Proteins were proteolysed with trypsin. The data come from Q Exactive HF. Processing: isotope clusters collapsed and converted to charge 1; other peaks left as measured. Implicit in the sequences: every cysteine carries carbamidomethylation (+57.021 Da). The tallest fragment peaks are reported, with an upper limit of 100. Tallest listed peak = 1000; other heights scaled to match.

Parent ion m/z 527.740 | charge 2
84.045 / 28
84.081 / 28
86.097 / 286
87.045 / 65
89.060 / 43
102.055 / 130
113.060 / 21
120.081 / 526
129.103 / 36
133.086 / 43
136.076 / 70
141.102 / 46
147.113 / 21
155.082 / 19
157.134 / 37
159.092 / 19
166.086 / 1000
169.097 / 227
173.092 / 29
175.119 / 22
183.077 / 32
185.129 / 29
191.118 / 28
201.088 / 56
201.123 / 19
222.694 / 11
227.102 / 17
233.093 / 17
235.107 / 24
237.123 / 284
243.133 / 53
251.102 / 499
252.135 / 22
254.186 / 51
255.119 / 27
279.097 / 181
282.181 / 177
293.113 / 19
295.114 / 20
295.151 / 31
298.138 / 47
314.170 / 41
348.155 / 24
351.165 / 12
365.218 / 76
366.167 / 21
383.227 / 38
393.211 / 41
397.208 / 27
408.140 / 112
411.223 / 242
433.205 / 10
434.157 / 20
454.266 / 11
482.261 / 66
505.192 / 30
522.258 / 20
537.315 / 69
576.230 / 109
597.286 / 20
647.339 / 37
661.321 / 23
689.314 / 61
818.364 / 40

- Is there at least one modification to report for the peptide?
  Modifications to report: none.

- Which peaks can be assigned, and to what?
  166.086 y1 | 237.123 y2 | 366.167 y3 | 647.339 y6 | 279.097 b2 | 408.140 b3 | 505.192 b4 | 576.230 b5 | 689.314 b6 | 818.364 b7 | 348.155 y3-H2O | 251.102 a2 | 661.321 a6 | 141.102 PA-CO internal | 157.134 AI-CO internal | 169.097 PA internal | 173.092 EA-CO internal | 183.077 EA-H2O internal | 185.129 AI internal | 201.088 EA internal | 227.102 EP internal | 243.133 IE internal | 282.181 PAI internal | 293.113 YE internal | 298.138 EPA internal | 314.170 AIE internal | 411.223 EPAI internal | 482.261 PAIEA internal | 84.045 immonium E-H2O | 86.097 immonium L/I | 102.055 immonium E | 120.081 immonium F | 136.076 immonium Y

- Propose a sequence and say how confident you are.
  {"DYEPAIEAF": "confident, 99%"}

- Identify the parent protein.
  Hsp70-Hsp90 organizing protein 1 (HOP1, Q9LNB6), residues 338 to 346; number of other genes with the same peptide: 1.

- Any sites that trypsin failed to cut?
  There are none.

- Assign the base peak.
  m/z 166.086 corresponds to y1, i.e. the last residue (F), charge 1+.